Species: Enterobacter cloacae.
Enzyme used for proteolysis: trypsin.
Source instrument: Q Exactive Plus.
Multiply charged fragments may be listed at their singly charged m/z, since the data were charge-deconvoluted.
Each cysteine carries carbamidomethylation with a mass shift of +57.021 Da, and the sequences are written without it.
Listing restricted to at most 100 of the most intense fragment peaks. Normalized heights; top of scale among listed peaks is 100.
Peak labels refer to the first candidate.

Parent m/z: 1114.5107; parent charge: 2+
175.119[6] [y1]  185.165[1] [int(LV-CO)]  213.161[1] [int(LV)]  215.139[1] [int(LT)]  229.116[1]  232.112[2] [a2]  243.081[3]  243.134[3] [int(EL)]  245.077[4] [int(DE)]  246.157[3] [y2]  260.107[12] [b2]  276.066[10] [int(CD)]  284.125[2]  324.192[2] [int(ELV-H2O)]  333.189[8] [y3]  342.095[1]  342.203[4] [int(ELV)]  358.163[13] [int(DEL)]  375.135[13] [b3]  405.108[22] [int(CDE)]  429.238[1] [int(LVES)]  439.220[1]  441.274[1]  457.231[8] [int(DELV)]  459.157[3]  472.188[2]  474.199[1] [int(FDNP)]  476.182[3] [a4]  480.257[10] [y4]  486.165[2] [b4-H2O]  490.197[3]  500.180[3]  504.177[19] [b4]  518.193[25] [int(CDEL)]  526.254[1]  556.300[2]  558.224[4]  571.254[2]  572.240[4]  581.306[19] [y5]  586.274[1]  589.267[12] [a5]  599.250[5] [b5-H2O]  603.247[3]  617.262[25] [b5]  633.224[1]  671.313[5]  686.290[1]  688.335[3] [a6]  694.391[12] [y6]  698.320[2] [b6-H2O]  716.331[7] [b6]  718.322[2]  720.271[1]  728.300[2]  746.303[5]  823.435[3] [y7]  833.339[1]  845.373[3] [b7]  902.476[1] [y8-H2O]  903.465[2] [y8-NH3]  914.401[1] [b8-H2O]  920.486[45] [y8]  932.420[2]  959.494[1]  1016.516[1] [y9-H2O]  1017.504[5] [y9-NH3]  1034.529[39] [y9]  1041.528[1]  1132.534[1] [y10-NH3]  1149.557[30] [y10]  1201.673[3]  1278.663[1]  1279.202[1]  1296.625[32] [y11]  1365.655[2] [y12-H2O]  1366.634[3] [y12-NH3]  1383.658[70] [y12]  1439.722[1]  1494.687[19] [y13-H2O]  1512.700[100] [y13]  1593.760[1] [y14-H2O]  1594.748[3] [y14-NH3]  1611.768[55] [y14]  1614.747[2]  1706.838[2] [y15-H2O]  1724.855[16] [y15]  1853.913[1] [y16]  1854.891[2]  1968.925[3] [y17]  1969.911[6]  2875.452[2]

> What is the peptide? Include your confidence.
VCDELVESFDNPELTFSAR (near certain)

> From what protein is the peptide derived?
Glutamate--cysteine ligase (gshA, A0A7H8UE14), residues 428 to 446.